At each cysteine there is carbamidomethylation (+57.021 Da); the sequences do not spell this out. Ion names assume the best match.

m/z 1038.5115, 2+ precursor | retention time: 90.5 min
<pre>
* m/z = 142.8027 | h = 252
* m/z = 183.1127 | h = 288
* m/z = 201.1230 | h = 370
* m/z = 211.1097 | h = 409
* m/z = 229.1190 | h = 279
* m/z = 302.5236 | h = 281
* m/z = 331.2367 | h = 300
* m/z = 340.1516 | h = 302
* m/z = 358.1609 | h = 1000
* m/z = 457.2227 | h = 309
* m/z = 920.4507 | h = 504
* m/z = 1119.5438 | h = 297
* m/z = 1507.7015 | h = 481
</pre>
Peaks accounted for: y3 +IAK = 331.2367; y9 = 920.4507; y11 +AQ = 1119.5438; b2 +EV = 229.1190; b3 +E = 358.1609; b4 +V = 457.2227; b2-H2O = 211.1097; b3-H2O = 340.1516; a2 = 201.1230
Top hit: EVEVLNCLAQGMSNAEIAK, fairly confident, 90%
Modified residues: only the fixed ones | Precursor error: +2.8 ppm | Share of listed intensity explained: 74% | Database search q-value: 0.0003 | Neutral mass: 2075.008 Da

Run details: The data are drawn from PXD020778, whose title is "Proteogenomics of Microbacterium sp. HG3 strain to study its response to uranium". The biological material was derived from Microbacterium sp. The sample: strain: HG3. Proteolysis was carried out with trypsin. Which instrument? Q Exactive HF.